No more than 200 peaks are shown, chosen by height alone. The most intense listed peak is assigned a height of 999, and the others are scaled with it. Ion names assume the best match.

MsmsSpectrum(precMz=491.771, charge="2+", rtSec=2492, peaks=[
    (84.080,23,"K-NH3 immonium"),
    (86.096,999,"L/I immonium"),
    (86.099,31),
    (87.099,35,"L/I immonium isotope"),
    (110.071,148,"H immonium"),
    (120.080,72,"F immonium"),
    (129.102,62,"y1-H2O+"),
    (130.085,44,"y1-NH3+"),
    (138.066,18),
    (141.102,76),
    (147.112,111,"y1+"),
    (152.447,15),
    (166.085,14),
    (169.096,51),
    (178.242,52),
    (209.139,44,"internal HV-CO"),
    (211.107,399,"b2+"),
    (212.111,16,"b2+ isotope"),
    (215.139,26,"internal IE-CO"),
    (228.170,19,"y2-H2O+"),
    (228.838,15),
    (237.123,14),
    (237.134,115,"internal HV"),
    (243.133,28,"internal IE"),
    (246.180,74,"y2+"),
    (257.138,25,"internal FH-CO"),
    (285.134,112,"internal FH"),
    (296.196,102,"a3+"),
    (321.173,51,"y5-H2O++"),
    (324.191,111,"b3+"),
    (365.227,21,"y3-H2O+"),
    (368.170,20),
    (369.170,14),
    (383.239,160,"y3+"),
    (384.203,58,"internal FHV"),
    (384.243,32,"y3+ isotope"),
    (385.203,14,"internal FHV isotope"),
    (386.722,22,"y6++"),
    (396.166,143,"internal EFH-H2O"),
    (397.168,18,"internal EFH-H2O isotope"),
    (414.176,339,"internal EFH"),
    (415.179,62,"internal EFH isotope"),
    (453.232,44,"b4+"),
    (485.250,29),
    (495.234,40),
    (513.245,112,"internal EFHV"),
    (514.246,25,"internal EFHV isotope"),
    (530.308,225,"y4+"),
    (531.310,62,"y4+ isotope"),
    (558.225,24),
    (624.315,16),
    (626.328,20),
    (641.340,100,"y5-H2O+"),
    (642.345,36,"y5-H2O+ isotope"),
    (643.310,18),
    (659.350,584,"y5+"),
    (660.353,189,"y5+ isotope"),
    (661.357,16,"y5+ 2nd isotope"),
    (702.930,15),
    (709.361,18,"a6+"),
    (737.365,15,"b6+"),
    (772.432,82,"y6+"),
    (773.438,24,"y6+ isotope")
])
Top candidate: ID(-18.01)IEFHVK - 90%
PTMs: dehydration on D2
Elemental formula: C47H71N11O12
Calculated monoisotopic mass: 981.5284 Da
Intensity explained: 91%
Cleavages seen: 6 of 7
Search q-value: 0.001
Residues the ladder does not order: I1-D2

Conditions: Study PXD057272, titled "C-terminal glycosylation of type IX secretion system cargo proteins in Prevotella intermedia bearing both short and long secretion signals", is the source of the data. The material is from Prevotella intermedia ATCC 25611 = DSM 20706. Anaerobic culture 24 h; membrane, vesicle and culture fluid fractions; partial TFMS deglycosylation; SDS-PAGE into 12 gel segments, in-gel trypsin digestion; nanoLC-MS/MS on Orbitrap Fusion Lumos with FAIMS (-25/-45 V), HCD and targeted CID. Sample details: strain: ATCC 25611; medium: brain-heart infusion and tryptic soy broth with hemin, vitamin K and cysteine; time: 24 h growth. The protease here was trypsin. The peptides were measured on Orbitrap Fusion Lumos.